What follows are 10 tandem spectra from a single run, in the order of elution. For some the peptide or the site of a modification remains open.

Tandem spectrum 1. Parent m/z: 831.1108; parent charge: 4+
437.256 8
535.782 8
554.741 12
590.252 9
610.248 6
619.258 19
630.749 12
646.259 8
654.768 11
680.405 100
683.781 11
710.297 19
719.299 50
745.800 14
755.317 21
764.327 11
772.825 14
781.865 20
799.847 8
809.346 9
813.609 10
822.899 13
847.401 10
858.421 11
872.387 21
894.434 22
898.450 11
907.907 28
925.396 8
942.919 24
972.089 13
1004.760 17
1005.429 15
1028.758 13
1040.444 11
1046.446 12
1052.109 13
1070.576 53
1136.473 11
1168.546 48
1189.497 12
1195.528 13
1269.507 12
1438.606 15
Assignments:
680.405  y6
847.401  y7
1168.546  y10
799.847  y14²⁺
942.919  y18²⁺
554.741  b12²⁺
590.252  b13²⁺
654.768  b14²⁺
719.299  b15²⁺
1070.576  y10-H3PO4
535.782  y10-H3PO4²⁺
822.899  y16-H3PO4²⁺
858.421  y17-H3PO4²⁺
646.259  b14-NH3²⁺
710.297  b15-H2O²⁺
745.800  b16-H2O²⁺
Peptide matches:
1. APAASEGNHTDGAEEAAGSC[+57.0215]AQAPSHS[+79.9663]PPNKPK - 85%
Mods: carbamidomethylation on C20 and phosphorylation on S27 | Species: Homo sapiens | Precursor neutral mass: 3320.414 Da

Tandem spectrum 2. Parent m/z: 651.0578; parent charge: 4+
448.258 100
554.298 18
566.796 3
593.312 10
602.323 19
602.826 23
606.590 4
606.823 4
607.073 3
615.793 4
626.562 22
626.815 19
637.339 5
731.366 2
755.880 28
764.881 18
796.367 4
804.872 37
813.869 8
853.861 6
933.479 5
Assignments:
448.258  y7²⁺
554.298  y9²⁺
615.793  b10²⁺
853.861  b14²⁺
637.339  y11-H3PO4²⁺
566.796  b10-H3PO4²⁺
804.872  b14-H3PO4²⁺
626.562  parent-H3PO4⁴⁺
626.815  parent-H3PO4⁴⁺+i
Peptide matches:
1. SRS[+79.9663]PITTNHRPS[+79.9663]PDPEQRPLR - 40%
2. S[+79.9663]RSPITTNHRPS[+79.9663]PDPEQRPLR - 10%
The site of the modification is ambiguous.
Precursor neutral mass: 2600.202 Da

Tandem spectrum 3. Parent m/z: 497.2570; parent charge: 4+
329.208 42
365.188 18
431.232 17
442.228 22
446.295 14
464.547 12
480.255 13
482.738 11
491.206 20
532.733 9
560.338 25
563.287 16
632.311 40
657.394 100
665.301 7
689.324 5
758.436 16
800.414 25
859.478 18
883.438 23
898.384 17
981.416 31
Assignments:
446.295  y4
560.338  y5
657.394  y6
758.436  y7
859.478  y8
665.301  b12²⁺
431.232  b8-H3PO4²⁺
563.287  internal-PPRPD
Peptide matches:
1. TKPPRPDS[+79.9663]PATTPNISVK - 70%
2. T[+79.9663]KPPRPDSPATTPNISVK - 20%
The site of the modification is ambiguous.
Species: Homo sapiens | Precursor neutral mass: 1984.999 Da

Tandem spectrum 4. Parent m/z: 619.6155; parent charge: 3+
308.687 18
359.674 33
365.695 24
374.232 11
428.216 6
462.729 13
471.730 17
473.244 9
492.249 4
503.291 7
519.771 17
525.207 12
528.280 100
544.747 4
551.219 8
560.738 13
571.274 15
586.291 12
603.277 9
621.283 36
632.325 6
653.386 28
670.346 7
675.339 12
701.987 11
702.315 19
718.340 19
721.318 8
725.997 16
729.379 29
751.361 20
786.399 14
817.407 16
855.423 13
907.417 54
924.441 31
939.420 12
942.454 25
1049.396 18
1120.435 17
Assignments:
632.325  y6
729.379  y7
786.399  y8
492.249  b4
621.283  b5
718.340  b6
359.674  b6²⁺
817.407  b7
855.423  y9-H3PO4
428.216  y9-H3PO4²⁺
942.454  y10-H3PO4
471.730  y10-H3PO4²⁺
603.277  b5-H2O
Peptide matches:
1. FSKEEPVSS[+79.9663]GPEEAVGK - 95%
Mods: phosphorylation on S9 | Species: Homo sapiens | Precursor neutral mass: 1855.825 Da

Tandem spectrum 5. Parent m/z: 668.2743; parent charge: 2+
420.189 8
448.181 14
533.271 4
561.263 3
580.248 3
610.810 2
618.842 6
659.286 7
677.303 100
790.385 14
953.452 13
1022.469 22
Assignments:
580.248  y5
677.303  y6
790.385  y7
953.452  y8
659.286  y6-H2O
1022.469  y9-H3PO4
448.181  b4-H3PO4
561.263  b5-H3PO4
Peptide matches:
1. SQS[+79.9663]YIPTSGC[+57.0215]R - 85%
2. S[+79.9663]QSYIPTSGC[+57.0215]R - 10%
The site of the modification is ambiguous.
Mods: phosphorylation on S3 and carbamidomethylation on C10 | Species: Homo sapiens | Precursor neutral mass: 1334.534 Da

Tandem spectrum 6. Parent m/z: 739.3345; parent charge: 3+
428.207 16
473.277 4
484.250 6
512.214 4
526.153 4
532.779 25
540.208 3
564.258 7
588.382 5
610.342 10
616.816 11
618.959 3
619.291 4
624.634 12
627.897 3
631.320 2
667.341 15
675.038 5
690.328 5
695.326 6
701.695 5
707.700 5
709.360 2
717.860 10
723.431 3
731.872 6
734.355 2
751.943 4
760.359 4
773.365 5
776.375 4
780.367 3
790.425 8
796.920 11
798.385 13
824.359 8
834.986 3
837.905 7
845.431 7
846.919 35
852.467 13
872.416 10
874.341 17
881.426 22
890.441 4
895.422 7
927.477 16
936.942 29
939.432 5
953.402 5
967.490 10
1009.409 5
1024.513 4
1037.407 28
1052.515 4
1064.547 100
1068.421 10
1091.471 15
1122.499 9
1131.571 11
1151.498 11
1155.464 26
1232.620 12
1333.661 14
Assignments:
588.382  y5
790.425  y7
927.477  y8
1131.571  y10
1232.620  y11
616.816  y11²⁺
1333.661  y12
667.341  y12²⁺
798.385  y14²⁺
846.919  y15²⁺
731.872  y13-H2O²⁺
837.905  y15-H2O²⁺
881.426  y16-H3PO4²⁺
Peptide matches:
1. DLQS[+79.9663]PDFTTGFHSDKIEAK - 99%
Mods: phosphorylation on S4 | Species: Homo sapiens | Precursor neutral mass: 2214.982 Da

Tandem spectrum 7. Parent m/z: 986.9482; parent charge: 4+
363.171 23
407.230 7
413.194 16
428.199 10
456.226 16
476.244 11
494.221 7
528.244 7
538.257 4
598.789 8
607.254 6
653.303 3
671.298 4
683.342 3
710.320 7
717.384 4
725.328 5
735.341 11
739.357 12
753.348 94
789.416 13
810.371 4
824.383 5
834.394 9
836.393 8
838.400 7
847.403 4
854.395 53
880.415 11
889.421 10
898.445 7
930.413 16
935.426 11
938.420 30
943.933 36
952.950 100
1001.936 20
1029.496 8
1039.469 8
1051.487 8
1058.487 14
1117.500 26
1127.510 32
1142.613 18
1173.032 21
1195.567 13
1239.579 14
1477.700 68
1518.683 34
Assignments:
528.244  y4
753.348  y6
854.395  y7
1195.567  y10
1477.700  y13
739.357  y13²⁺
1001.936  y18²⁺
683.342  b6
898.445  b9
1029.496  b10
735.341  y6-H2O
836.393  y7-H2O
653.303  y11-H2O²⁺
847.403  y15-H3PO4²⁺
952.950  y18-H3PO4²⁺
1117.500  y22-H3PO4²⁺
407.230  b4-NH3
824.383  b8-NH3
456.226  internal-PVMQ
Peptide matches:
1. QVPVMQGTGMQGASIQGGSQPGGFS[+79.9663]PGQNQVTPQDHEK - 90%
Mods: phosphorylation on S25 | Species: Homo sapiens | Precursor neutral mass: 3943.764 Da

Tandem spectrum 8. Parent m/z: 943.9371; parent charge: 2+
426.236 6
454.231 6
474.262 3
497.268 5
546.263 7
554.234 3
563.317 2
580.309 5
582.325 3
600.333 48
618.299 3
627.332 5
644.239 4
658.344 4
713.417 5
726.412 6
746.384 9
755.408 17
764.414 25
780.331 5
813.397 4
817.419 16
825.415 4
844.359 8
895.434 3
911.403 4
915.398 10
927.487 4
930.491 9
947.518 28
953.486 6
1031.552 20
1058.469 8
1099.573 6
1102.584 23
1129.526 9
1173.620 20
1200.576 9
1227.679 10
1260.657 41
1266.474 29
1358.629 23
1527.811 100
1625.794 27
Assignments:
644.239  y6
844.359  y8
915.398  y9
1129.526  y11
1200.576  y12
1358.629  y14
1625.794  y17
813.397  y17²⁺
546.263  y6-H3PO4
746.384  y8-H3PO4
817.419  y9-H3PO4
930.491  y10-H3PO4
1031.552  y11-H3PO4
1102.584  y12-H3PO4
1173.620  y13-H3PO4
1260.657  y14-H3PO4
1527.811  y17-H3PO4
764.414  y17-H3PO4²⁺
426.236  internal-PGLSA
Peptide matches:
1. NM[+15.9949]PGLSAATLASLGGTS[+79.9663]SR - 40%
2. NM[+15.9949]PGLSAATLASLGGTSS[+79.9663]R - 40%
3. NM[+15.9949]PGLSAATLASLGGT[+79.9663]SSR - 20%
The site of the modification is ambiguous.
Species: Homo sapiens | Precursor neutral mass: 1885.860 Da

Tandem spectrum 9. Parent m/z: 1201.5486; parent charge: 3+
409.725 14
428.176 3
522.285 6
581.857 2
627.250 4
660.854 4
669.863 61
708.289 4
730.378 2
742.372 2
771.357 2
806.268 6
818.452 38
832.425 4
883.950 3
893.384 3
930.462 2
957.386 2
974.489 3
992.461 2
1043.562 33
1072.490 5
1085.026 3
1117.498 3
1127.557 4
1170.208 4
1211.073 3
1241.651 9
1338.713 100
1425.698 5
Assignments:
818.452  y8
409.725  y8²⁺
1043.562  y10
522.285  y10²⁺
1241.651  y12
1338.713  y13
669.863  y13²⁺
1072.490  y22²⁺
660.854  y13-H2O²⁺
832.425  b8-H2O
428.176  internal-PGASD
Peptide matches:
1. SSFQITSVTTDYEGPGS[+79.9663]PGASDPPTPQPPTGPPPR - 45%
2. SSFQITSVTTDYEGPGSPGAS[+79.9663]DPPTPQPPTGPPPR - 10%
The site of the modification is ambiguous.
Precursor neutral mass: 3601.624 Da

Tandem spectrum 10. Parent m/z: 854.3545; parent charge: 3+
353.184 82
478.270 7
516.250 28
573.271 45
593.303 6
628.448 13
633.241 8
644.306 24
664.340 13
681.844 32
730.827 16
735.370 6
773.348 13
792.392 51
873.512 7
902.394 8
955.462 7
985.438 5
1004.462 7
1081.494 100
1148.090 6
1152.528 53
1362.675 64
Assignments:
478.270  y4
593.303  y5
664.340  y6
735.370  y7
792.392  y8
955.462  y9
730.827  y14²⁺
1081.494  y11-H3PO4
1152.528  y12-H3PO4
1362.675  y14-H3PO4
681.844  y14-H3PO4²⁺
353.184  b3-H3PO4
516.250  b4-H3PO4
573.271  b5-H3PO4
644.306  b6-H3PO4
773.348  b7-H3PO4
902.394  b8-H3PO4
Peptide matches:
1. [+42.0106]-S[+79.9663]LQYGAEETPLAGS[+79.9663]YGAADSFPK - 99%
Mods: acetylation on the N-terminus, phosphorylation on S1 and phosphorylation on S14 | Species: Homo sapiens | Precursor neutral mass: 2560.042 Da

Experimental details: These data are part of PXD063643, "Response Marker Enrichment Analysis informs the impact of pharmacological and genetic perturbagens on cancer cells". The origin of the sample is Homo sapiens. Recorded for this sample: strain: P31/FUJ; material: acute myeloid leukaemia cell line cells; health: acute myeloid leukaemia; treatment: cytarabine; dose: 2 µM; time: 6 h; extract: phosphopeptide enrichment (TiO2). Proteolytic enzyme: trypsin. Instrument for these spectra: Q Exactive.